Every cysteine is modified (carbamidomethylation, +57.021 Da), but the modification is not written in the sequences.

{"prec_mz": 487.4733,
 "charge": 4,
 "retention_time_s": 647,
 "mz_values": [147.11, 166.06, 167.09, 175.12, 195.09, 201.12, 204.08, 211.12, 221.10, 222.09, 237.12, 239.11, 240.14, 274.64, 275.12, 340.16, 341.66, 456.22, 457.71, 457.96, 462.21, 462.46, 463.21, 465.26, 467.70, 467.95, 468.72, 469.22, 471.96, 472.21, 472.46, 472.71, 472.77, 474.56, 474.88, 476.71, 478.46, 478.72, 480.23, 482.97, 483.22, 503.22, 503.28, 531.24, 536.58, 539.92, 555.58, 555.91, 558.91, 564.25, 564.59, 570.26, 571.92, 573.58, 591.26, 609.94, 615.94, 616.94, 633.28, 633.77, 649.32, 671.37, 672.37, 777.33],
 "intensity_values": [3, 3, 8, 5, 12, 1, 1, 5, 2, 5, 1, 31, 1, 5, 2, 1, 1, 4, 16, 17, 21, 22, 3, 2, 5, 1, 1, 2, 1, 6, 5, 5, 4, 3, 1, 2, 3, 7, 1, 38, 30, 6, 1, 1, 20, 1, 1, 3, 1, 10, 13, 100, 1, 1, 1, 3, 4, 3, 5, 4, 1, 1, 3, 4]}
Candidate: THTGERPYPCAECGRR
Assignment confidence: 99%
Chemical formula: C78H123N29O26S2 | Precursor error: +0.3 ppm | Matched intensity: 64% | From protein: Zinc finger protein 771 (ZNF771, Q7L3S4) | Location: 252-267 | Organism: Homo sapiens | Measured neutral mass: 1945.864 Da
Fragment matches:
175.12	y1
274.64	y4²⁺
503.22	y8²⁺
633.28	y10²⁺
474.56	y11³⁺
536.58	y13³⁺
570.26	y14³⁺
615.94	y15³⁺
462.21	y15⁴⁺
239.11	b2
340.16	b3
341.66	b6²⁺
531.24	y4-NH3
221.10	b2-H2O
463.21	b8-NH3²⁺
591.26	b10-H2O²⁺
211.12	a2
482.97	p-H2O⁴⁺
483.22	p-NH3⁴⁺
462.46	y15⁴⁺ iso1

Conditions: The analysed material came from Homo sapiens. The sample: strain: U2OS; extract: His10-SUMO-2 conjugate purification (denaturing). Proteolysis was carried out with trypsin. Fragmentation type: HCD.